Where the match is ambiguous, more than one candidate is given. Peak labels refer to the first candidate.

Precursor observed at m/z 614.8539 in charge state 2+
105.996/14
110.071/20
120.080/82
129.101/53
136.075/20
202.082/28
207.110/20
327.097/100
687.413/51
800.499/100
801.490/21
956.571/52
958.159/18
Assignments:
202.082,b2
687.413,y6
800.499,y7
956.571,y9
Sequence: SNAGVISNVVLR (prob. 0.90)
Molecular formula: C52H93N17O17
Monoisotopic mass: 1227.6935 Da
Intensity explained: 40%
Bonds covered: 4 of 11
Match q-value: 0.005

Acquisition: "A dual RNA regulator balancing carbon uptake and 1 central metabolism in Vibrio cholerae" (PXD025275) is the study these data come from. Species sampled: Vibrio cholerae O1 biovar El Tor str. N16961. The sample: material: cell lysate immunoprecipitate; genotype: wild type with empty vector control; treatment: anti-FLAG pull-down; medium: LB; time: mid-log phase. Proteins were cut into peptides with trypsin. Precursors were fragmented using HCD; instrument: Q Exactive Plus.